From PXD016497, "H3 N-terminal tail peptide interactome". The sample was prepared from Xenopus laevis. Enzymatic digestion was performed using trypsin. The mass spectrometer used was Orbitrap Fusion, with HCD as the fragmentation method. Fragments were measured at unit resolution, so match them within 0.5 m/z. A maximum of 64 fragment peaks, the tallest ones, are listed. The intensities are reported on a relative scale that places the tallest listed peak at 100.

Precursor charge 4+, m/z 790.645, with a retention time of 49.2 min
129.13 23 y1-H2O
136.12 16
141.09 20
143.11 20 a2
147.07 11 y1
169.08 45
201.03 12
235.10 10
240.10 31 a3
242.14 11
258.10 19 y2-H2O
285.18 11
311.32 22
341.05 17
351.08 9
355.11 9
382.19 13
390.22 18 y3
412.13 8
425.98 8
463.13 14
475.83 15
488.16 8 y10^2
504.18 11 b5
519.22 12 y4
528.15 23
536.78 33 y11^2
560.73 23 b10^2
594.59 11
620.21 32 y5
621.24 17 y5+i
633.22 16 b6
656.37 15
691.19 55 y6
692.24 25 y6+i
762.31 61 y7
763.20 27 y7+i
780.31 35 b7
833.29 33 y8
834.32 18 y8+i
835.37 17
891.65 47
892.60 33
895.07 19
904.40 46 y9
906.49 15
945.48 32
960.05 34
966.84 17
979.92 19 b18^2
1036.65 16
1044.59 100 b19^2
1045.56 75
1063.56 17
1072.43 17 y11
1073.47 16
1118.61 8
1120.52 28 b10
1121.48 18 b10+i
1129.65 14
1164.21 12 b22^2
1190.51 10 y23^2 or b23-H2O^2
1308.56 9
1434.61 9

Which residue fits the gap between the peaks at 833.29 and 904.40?
The two peaks differ by 71.11; this matches alanine (A), residue mass 71.04.

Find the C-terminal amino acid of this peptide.
K = lysine.

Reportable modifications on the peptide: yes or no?
No reportable modification.

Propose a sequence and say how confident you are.
AVPHVEFPQDIQAKPETAEPAAAAATENEK
Confidence: very high
Competing matches: -

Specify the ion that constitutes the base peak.
The ion at m/z 1044.59 is b19^2, corresponding to the first 19 residues (AVPHVEFPQDIQAKPETAE), charge 2+.

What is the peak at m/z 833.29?
At m/z 833.29: y8, corresponding to the last 8 residues (AAATENEK), charge 1+.